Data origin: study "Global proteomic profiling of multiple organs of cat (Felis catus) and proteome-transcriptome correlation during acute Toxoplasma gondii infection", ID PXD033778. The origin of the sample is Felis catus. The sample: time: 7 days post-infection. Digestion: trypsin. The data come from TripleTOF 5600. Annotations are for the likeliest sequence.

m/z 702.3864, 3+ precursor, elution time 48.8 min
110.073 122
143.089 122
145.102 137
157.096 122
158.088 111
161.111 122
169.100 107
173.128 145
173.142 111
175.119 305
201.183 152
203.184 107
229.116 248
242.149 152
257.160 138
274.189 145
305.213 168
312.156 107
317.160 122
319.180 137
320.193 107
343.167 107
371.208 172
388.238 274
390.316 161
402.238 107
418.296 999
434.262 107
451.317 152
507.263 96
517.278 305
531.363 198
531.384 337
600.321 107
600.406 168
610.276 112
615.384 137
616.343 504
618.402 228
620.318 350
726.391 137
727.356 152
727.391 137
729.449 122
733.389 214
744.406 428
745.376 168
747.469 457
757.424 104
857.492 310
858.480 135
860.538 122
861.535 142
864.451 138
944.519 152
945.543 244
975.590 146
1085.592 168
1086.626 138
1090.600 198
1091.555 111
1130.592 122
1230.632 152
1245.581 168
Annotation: y(1) at 175.119; int(LQ) at 242.149; y(2)-NH3 at 257.160; y(2) at 274.189; tag ion at 305.213; y(3)-NH3 at 371.208; y(3) at 388.238; b(1) at 418.296; y(4) at 517.278; b(2) at 531.384; b(3)-H2O at 600.406; y(5) at 616.343; b(3) at 618.402; y(6)-H2O at 726.391; y(6)-NH3 at 727.391; b(4)-H2O at 729.449; y(6) at 744.406; b(4) at 747.469; y(7) at 857.492; b(5) at 860.538; y(8) at 944.519; b(6) at 975.590; b(7) at 1090.600; y(10) at 1130.592; b(9)-H2O at 1230.632
Possible peptides: {"[iTRAQ8plex]-LISELDDASLQVENVR": "99%"}
Modified residues: an iTRAQ 8-plex tag on the N-terminus | Calculated mass: 2104.1319 Da | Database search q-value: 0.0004 | Measured neutral mass: 2104.137 Da | Order taken from the database: none